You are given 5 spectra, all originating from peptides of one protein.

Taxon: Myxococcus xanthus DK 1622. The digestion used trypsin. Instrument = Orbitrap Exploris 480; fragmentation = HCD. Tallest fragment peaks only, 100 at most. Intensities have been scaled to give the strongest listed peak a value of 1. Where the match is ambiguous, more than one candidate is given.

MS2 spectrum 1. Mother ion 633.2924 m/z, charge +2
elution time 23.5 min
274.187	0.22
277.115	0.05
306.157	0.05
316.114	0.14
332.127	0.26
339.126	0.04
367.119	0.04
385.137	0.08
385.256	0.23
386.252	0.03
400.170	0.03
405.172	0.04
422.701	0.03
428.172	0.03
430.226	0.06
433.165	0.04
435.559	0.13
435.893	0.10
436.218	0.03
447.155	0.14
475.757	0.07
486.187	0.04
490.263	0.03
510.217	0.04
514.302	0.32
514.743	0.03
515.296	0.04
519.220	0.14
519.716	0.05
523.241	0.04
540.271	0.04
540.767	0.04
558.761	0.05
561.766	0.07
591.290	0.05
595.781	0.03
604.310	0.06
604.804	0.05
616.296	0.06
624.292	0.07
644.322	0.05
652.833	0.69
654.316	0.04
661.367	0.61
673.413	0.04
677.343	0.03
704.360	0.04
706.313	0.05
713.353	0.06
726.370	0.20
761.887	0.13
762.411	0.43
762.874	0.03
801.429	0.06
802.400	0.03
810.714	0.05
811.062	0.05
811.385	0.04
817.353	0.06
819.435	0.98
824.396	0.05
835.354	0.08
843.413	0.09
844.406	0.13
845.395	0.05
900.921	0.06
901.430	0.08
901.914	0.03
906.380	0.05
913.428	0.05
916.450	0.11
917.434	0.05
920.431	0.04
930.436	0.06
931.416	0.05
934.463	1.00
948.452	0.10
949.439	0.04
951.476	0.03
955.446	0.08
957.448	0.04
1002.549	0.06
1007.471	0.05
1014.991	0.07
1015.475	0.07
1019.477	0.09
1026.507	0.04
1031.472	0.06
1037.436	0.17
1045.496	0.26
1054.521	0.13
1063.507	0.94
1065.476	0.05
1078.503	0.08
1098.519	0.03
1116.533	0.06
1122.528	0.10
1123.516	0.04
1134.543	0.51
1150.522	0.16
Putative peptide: MAEDGTFERLP
Est. probability: 99%
Other possibilities: none
Ion assignments: 316.114 is internal-AED; 332.127 is b3; 385.256 is y3; 447.155 is b4; 510.217 is b9-H2O 2+; 514.302 is y4; 519.220 is b9 2+; 624.292 is precursor-H2O 2+; 661.367 is y5; 762.411 is y6; 801.429 is y7-H2O; 819.435 is y7; 916.450 is y8-H2O; 917.434 is y8-NH3; 934.463 is y8; 1037.436 is b9; 1045.496 is y9-H2O; 1063.507 is y9; 1116.533 is y10-H2O; 1122.528 is a10; 1134.543 is y10; 1150.522 is b10

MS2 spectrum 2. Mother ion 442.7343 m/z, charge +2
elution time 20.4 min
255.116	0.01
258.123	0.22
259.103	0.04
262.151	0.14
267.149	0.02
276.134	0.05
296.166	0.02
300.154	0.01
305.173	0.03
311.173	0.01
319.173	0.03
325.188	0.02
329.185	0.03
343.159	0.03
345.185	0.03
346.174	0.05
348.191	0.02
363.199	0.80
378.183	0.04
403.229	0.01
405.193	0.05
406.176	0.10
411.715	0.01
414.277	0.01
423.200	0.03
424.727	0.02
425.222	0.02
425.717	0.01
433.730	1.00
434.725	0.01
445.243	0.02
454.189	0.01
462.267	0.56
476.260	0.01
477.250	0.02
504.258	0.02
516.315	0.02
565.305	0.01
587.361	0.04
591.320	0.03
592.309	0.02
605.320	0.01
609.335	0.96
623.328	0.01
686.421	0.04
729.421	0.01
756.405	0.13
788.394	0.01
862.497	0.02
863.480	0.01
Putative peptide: QFFVTSR
Est. probability: 99%
Other possibilities: none
Ion assignments: 258.123 is b2-H2O; 262.151 is y2; 276.134 is b2; 296.166 is y5-H2O 2+; 305.173 is y5 2+; 345.185 is y3-H2O; 346.174 is y3-NH3; 348.191 is internal-FVT; 363.199 is y3; 405.193 is b3-H2O; 406.176 is b3-NH3; 423.200 is b3; 433.730 is precursor-H2O 2+; 445.243 is y4-NH3; 462.267 is y4; 504.258 is b4-H2O; 591.320 is y5-H2O; 592.309 is y5-NH3; 609.335 is y5; 756.405 is y6

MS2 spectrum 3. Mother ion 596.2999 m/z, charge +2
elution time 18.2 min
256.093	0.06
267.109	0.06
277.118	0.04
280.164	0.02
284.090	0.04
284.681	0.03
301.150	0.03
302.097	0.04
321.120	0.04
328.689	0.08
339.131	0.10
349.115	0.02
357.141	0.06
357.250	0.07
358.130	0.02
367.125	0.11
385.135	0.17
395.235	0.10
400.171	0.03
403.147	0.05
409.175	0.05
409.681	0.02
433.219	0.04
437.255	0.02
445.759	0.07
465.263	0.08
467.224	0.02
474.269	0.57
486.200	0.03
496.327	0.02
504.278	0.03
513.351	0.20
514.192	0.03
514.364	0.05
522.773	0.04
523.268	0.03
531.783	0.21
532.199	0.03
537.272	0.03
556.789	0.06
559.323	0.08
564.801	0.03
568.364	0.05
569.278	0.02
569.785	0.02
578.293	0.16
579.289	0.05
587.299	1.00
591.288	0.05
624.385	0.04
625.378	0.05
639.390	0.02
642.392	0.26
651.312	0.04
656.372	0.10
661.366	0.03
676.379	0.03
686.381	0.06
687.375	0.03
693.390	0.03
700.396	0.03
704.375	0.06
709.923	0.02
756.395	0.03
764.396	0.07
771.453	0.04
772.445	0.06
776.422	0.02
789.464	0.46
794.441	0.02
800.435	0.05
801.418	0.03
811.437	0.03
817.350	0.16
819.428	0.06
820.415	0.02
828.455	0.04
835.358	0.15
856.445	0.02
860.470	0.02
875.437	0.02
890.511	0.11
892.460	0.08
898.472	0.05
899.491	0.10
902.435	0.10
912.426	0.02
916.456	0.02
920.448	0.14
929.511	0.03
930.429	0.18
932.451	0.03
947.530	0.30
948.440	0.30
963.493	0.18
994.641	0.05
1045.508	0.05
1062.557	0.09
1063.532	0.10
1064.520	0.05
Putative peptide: EDGTFERLPK
Est. probability: 90%
Other possibilities: none
Ion assignments: 277.118 is internal-FE; 284.090 is b3-H2O; 302.097 is b3; 357.250 is y3; 385.135 is b4-H2O; 395.235 is y6 2+; 403.147 is b4; 409.175 is b7-H2O 2+; 433.219 is internal-FER; 445.759 is y7 2+; 465.263 is y8-H2O 2+; 474.269 is y8 2+; 496.327 is y4-NH3; 513.351 is y4; 522.773 is y9-H2O 2+; 523.268 is y9-NH3 2+; 531.783 is y9 2+; 532.199 is b5-H2O; 587.299 is precursor-H2O 2+; 624.385 is y5-H2O; 642.392 is y5; 771.453 is y6-H2O; 789.464 is y6; 817.350 is b7-H2O; 835.358 is b7; 890.511 is y7; 920.448 is a8; 930.429 is b8-H2O; 947.530 is y8; 948.440 is b8; 1062.557 is y9

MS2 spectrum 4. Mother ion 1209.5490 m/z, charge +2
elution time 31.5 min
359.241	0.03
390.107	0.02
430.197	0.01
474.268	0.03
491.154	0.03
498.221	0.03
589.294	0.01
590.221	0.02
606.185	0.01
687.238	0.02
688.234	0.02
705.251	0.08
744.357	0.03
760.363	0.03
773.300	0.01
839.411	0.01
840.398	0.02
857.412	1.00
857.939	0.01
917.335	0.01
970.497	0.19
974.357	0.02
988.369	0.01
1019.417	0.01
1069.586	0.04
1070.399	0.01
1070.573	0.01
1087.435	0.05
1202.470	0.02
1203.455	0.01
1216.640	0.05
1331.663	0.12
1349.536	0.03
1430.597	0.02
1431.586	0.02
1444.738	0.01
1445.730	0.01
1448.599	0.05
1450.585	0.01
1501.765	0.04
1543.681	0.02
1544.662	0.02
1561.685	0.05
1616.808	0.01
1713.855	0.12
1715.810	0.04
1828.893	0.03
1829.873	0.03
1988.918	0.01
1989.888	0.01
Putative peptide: VDTNC(+57.02)DPDGIDFVIPGNDDAIR
Est. probability: 99%
Other possibilities: none
Ion assignments: 359.241 is y3; 390.107 is internal-NC(+57.02)D; 430.197 is b4; 474.268 is y4; 491.154 is internal-DTNC(+57.02); 498.221 is internal-PDGID; 589.294 is y5; 590.221 is b5; 687.238 is b6-H2O; 688.234 is b6-NH3; 705.251 is b6; 760.363 is y7; 839.411 is y8-H2O; 840.398 is y8-NH3; 857.412 is y8; 917.335 is b8; 970.497 is y9; 974.357 is b9; 1070.399 is b10-NH3; 1087.435 is b10; 1202.470 is b11; 1216.640 is y11; 1331.663 is y12; 1349.536 is b12; 1430.597 is b13-H2O; 1431.586 is b13-NH3; 1444.738 is y13; 1445.730 is y13 M+1; 1448.599 is b13; 1501.765 is y14; 1543.681 is b14-H2O; 1544.662 is b14-NH3; 1561.685 is b14; 1616.808 is y15; 1713.855 is y16; 1828.893 is y17; 1988.918 is y18

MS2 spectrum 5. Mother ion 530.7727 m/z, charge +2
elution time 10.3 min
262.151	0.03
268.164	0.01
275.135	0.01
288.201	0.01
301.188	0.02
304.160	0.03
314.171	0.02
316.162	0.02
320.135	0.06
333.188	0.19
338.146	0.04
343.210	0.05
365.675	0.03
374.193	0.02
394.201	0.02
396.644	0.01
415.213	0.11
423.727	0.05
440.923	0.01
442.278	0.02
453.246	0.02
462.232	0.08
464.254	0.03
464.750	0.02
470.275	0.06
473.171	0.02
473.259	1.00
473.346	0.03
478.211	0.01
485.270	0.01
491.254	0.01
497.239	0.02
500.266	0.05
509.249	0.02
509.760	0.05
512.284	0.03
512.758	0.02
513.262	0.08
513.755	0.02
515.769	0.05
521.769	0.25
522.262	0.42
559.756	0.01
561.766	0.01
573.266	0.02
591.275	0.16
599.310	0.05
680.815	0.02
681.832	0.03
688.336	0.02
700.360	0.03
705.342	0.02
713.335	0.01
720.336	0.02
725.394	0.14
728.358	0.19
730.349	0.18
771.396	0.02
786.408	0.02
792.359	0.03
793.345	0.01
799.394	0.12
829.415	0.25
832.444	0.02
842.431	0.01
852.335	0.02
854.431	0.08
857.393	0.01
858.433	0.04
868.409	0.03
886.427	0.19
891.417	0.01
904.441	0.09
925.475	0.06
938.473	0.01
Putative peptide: DVVREEASR
Est. probability: 99%
Other possibilities: none
Ion assignments: 262.151 is y2; 314.171 is b3; 316.162 is y3-NH3; 333.188 is y3; 365.675 is y6-NH3 2+; 374.193 is y6 2+; 415.213 is y7-NH3 2+; 423.727 is y7 2+; 442.278 is a4; 453.246 is b4-NH3; 462.232 is y4; 464.254 is y8-H2O 2+; 464.750 is y8-NH3 2+; 470.275 is b4; 473.259 is y8 2+; 521.769 is precursor-H2O 2+; 522.262 is precursor-NH3 2+; 573.266 is y5-H2O; 591.275 is y5; 599.310 is b5; 700.360 is a6; 728.358 is b6; 730.349 is y6-NH3; 771.396 is a7; 799.394 is b7; 829.415 is y7-NH3; 858.433 is a8; 868.409 is b8-H2O; 886.427 is b8

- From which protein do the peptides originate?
  Small ribosomal subunit protein uS2 (rpsB, Q1D1H9).

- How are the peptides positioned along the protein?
  DVVREEASR (81-89), QFFVTSR (92-98), MAEDGTFERLP (123-133), EDGTFERLPK (125-134), VDTNCDPDGIDFVIPGNDDAIR (190-211).

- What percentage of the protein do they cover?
  16% of the sequence (50 out of 312 residues).